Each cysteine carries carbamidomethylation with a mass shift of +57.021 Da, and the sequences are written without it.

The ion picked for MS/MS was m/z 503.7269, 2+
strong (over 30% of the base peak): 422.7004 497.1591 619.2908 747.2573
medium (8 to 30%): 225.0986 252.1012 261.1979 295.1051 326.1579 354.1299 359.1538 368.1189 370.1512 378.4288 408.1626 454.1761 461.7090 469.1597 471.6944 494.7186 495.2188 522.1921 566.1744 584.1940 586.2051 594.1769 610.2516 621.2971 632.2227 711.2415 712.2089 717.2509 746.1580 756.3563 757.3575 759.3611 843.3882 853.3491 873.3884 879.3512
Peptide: YSHEDDIK
Probability: 99%
Modifications: none
Theoretical neutral mass: 1005.4403 Da
Precursor error: -1.1 ppm
Protein match: DUF4249 domain-containing protein (SAMN05444388_103134, A0A1M5KLZ8)
Organism: Flavobacterium johnsoniae
Residues the ladder does not order: E4-D5, I7-K8
Fragment assignments:
619.2908 → y5
756.3563 → y6
843.3882 → y7
632.2227 → b5
747.2573 → b6
370.1512 → b3-H2O
494.7186 → precursor-H2O²⁺
495.2188 → precursor-NH3²⁺
497.1591 → internal HEDD

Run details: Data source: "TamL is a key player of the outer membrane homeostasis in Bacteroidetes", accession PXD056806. Taxon: Flavobacterium johnsoniae. Digestion of the proteins employed trypsin. For these measurements the instrument was timsTOF Pro.